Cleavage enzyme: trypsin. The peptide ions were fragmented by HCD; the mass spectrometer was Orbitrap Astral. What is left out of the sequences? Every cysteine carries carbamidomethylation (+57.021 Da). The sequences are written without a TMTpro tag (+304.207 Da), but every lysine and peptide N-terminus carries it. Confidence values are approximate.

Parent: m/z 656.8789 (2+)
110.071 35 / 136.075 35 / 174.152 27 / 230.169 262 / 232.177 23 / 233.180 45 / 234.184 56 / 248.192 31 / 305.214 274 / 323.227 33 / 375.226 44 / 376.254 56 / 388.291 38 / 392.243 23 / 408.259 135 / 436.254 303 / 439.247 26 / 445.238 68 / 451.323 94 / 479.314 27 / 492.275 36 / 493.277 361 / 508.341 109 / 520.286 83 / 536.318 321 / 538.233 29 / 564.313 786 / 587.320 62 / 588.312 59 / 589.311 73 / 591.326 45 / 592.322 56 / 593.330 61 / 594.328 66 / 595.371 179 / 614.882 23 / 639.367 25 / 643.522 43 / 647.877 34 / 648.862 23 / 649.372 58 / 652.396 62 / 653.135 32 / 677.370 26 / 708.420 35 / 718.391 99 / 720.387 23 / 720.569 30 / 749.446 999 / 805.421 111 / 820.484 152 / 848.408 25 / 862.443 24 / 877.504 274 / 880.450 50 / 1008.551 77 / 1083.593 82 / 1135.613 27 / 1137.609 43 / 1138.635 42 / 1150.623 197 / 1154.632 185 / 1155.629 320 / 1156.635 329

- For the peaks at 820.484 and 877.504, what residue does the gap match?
  The residue mass of glycine (G) is 57.021, which matches the gap of 57.020.

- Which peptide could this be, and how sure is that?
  {"MGPSGAGK": 0.95}

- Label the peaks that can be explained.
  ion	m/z
intact tag	305.214
a1	408.259
b1	436.254
y1	451.323
b2	493.277
y2	508.341
parent-H2O 2+	647.877
b4	677.370
b6	805.421
y6	820.484
b7	862.443
y7	877.504

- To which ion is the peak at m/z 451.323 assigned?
  m/z 451.323, ion y1, the last residue (K), charge 1+.

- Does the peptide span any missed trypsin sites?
  Zero missed sites.

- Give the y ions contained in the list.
  y1, y2, y6 and y7.